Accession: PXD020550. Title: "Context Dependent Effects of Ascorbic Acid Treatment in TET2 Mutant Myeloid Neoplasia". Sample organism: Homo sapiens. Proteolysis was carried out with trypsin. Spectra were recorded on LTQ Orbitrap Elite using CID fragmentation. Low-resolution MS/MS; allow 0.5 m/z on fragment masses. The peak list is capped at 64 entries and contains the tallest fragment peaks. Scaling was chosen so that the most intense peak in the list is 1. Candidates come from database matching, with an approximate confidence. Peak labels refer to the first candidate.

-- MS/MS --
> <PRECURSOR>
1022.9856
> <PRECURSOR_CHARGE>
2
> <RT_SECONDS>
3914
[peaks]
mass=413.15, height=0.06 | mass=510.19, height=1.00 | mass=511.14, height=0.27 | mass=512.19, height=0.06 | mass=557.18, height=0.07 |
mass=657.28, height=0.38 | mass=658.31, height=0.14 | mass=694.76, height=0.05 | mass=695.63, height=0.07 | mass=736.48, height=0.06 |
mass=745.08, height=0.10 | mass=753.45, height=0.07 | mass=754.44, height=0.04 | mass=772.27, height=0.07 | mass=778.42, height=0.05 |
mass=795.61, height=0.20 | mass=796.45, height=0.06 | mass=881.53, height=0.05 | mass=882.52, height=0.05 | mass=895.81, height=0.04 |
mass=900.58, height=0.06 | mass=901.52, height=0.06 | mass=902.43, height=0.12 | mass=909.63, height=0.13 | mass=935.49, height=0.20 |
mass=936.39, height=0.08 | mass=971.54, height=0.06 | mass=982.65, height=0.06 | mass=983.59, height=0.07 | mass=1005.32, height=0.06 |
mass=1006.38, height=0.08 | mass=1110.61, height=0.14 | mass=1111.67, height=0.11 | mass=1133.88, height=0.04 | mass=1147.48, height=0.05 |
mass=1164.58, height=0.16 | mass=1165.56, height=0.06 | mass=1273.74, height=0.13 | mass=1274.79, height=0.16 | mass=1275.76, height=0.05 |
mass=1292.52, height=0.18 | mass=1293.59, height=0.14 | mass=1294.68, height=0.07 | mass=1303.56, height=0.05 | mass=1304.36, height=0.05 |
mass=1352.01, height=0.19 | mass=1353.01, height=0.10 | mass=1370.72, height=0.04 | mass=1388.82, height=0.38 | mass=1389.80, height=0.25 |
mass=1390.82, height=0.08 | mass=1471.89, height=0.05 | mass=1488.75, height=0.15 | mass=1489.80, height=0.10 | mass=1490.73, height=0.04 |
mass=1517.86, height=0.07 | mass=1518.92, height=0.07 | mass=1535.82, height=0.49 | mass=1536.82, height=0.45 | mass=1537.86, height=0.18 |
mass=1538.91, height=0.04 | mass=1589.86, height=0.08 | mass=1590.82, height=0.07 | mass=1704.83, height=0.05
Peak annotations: 413.15 y3; 510.19 y4; 657.28 y5; 772.27 y6; 935.49 y7; 1164.58 y9; 1292.52 y10; 1488.75 y12; 745.08 y12²⁺; 1589.86 y13; 795.61 y13²⁺; 1704.83 y14; 909.63 y15²⁺; 557.18 b5; 753.45 b7; 881.53 b8; 982.65 b9; 1110.61 b10; 1273.74 b11; 1388.82 b12; 1535.82 b13; 1147.48 y9-NH3; 736.48 b7-NH3; 1370.72 b12-H2O; 1517.86 b13-H2O; 511.14 y4+i; 658.31 y5+i; 936.39 y7+i; 1111.67 b10+i; 1165.56 y9+i; 1293.59 y10+i; 1389.80 b12+i; 1489.80 y12+i; 1536.82 b13+i; 1590.82 y13+i
Top hit: NLLDTPVKTQYDFPSC(+47.98)R
Conf.: good, 85%
Elemental formula: C88H137N23O31S
Precursor error: -0.2 ppm
Cleavages seen: 12 of 16
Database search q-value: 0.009
Species: Homo sapiens
Neutral mass: 2043.957 Da
Order taken from the database: N1-L2, P6-V7, S15-R17